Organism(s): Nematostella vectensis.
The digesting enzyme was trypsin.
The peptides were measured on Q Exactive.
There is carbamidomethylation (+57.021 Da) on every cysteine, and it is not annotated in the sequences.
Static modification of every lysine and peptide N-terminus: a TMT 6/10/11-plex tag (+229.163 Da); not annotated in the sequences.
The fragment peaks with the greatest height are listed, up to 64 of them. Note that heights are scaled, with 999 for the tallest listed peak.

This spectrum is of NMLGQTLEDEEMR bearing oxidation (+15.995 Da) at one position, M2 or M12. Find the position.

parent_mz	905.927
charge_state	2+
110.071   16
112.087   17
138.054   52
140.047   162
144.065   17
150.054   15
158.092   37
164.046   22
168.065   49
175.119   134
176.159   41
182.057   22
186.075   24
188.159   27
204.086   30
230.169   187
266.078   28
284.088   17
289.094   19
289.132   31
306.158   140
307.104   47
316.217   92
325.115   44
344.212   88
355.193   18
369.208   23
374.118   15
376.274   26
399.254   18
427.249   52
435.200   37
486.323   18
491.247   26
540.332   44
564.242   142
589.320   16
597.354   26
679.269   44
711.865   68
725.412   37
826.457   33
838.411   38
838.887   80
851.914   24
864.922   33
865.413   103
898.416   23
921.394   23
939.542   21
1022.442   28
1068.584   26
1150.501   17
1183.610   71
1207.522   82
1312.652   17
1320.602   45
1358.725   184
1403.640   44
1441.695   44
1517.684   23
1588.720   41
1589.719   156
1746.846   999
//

The modified residue is M2: NM[Oxidation]LGQTLEDEEMR. Evidence: y2 at 306.158, y4 at 564.242 and y10 at 1207.522. Fits M2. Does not fit M12.

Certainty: confident, 99%
Fragment annotation: y1 at 175.12, y2 at 306.16, y3 at 435.20, y4 at 564.24, y5 at 679.27, y7 at 921.39, y8 at 1022.44, y9 at 1150.50, y10 at 1207.52, y11 at 1320.60, b1 at 344.21, b2 at 491.25, y1-NH3 at 158.09, y2-NH3 at 289.13, y12-CH4SO at 1403.64, b2-CH4SO at 427.25, b3-CH4SO at 540.33, b4-CH4SO at 597.35, b5-CH4SO at 725.41, b6-CH4SO at 826.46, b7-CH4SO at 939.54, b8-CH4SO at 1068.58, b9-CH4SO at 1183.61, b10-CH4SO at 1312.65, b11-CH4SO at 1441.70, a1 at 316.22, int. EDE at 374.12, Imm-R-NH3 at 112.09, cleaved tag at 230.17